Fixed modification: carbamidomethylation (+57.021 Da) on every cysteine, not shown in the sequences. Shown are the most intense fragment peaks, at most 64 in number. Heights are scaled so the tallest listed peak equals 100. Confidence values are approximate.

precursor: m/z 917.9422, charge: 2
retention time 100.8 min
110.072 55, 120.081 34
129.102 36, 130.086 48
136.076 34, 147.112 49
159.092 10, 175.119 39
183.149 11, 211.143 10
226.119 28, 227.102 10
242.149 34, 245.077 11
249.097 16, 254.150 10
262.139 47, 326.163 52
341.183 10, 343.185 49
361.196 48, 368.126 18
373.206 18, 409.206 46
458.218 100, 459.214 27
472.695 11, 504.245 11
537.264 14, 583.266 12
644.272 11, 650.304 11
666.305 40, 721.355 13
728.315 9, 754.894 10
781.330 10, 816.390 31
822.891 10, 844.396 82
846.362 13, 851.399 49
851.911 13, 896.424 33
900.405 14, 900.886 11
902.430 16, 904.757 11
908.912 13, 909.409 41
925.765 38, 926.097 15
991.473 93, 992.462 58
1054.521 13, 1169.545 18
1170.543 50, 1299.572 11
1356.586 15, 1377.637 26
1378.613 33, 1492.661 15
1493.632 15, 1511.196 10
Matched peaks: 458.218: b3; 991.473: y8; 844.396: b7; 326.163: b2-NH3; 147.112: y1; 343.185: b2; 130.086: y1-NH3; 262.139: y2; 409.206: y3; 909.409: prec-NH3²⁺; 666.305: y5; 129.102: y1-H2O; 120.081: immonium F; 816.390: y14-NH3²⁺; 1377.637: y12; 1169.545: b10; 1492.661: y13; 537.264: y4; 1054.521: b9; 908.912: prec-H2O²⁺; 583.266: PIDEQ internal; 183.149: PI-CO internal; 245.077: DE internal; 644.272: b5; 211.143: PI internal; 781.330: y6; 159.092: immonium W
Potential peptides:
1. WRN(+0.98)GETVPIDEQFDK (99%)
Modifications: deamidation on N3; Mass error: +9.0 ppm; Explained intensity: 53%; Bond coverage: 10 of 14; From protein: Kinesin-1 heavy chain (KIF5B, P33176); Residues: 368-382; Taxon: Homo sapiens; Order not fixed by the main ion series: W1-R2, G4-E5, T6-V7, P8-I9

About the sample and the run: The sample originates from Homo sapiens. Sample conditions: method: Q Exactive, LC-MS/MS. enzyme=trypsin. The technique used to fragment the peptides was HCD.